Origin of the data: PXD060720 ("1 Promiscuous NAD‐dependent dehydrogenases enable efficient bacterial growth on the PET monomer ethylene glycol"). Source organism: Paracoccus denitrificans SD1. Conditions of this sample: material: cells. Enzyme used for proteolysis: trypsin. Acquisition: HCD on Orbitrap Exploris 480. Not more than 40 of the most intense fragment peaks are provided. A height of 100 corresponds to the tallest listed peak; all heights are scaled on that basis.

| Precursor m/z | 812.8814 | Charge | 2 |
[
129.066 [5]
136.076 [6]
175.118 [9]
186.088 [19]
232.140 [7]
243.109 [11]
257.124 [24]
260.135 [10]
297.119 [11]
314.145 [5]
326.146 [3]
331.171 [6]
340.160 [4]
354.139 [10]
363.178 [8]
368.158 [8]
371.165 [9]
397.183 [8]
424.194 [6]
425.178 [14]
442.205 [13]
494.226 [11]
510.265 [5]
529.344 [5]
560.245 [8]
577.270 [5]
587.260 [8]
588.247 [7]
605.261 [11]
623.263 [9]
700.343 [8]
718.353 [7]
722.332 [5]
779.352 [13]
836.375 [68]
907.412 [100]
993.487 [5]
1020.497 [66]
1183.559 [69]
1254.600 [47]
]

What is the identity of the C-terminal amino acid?
Arginine, i.e. R.

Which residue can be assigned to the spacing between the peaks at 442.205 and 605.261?
Spacing 163.056 -> tyrosine (Y), residue mass 163.063.

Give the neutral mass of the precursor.
In daltons, 1623.748, from (m/z − 1.00728) × 2.

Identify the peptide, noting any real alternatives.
{"GGAGQAYIAGGVEMMGR": "99%"}

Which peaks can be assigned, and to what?
* 129.066 = internal-GA
* 136.076 = Imm-Y
* 175.118 = y1
* 186.088 = b3
* 232.140 = y2
* 243.109 = b4
* 257.124 = internal-AGQ
* 314.145 = internal-GAGQ
* 354.139 = b5-NH3
* 363.178 = y3
* 371.165 = b5
* 424.194 = b6-H2O
* 425.178 = b6-NH3
* 442.205 = b6
* 494.226 = y4
* 577.270 = a7
* 587.260 = b7-H2O
* 588.247 = b7-NH3
* 605.261 = b7
* 623.263 = y5
* 700.343 = b8-H2O
* 718.353 = b8
* 722.332 = y6
* 779.352 = y7
* 836.375 = y8
* 907.412 = y9
* 1020.497 = y10
* 1183.559 = y11
* 1254.600 = y12

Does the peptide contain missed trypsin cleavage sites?
Missed cleavages: none.

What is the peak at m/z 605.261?
It is b7 at m/z 605.261: the first 7 residues (GGAGQAY), charge 1+.

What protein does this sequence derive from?
Acetyl-CoA acetyltransferase (Pden_2870, A1B610), residues 107 to 123.